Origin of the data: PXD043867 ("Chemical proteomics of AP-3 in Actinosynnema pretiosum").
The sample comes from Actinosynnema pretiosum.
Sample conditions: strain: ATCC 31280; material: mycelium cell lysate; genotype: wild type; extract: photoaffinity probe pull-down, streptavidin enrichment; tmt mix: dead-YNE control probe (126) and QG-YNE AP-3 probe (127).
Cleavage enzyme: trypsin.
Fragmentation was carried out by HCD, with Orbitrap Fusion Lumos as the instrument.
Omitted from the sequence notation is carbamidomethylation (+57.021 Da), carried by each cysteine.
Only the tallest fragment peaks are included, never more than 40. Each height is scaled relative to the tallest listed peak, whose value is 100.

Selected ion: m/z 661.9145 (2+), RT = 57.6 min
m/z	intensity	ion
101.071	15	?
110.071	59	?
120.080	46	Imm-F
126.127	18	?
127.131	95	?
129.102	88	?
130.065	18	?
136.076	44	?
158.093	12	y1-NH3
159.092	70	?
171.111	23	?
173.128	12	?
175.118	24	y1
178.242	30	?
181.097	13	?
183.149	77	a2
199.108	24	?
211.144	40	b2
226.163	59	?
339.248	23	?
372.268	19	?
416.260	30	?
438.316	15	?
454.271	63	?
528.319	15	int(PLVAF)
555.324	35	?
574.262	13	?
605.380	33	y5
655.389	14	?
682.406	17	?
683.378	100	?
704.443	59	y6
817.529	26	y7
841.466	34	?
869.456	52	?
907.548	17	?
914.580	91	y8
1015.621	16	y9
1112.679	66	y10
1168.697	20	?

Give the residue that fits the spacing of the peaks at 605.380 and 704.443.
Difference 99.063, in line with valine (V) (residue mass 99.068).

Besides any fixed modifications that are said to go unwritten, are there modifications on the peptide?
No, nothing to report.

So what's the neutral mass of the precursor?
1321.814 Da, i.e. (m/z − 1.00728) × 2.

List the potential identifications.
PLPTPLVAFLVR 99%

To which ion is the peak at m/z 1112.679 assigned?
m/z 1112.679 is due to y10, that is, the last 10 residues (PTPLVAFLVR), charge 1+.

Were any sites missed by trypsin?
No, none.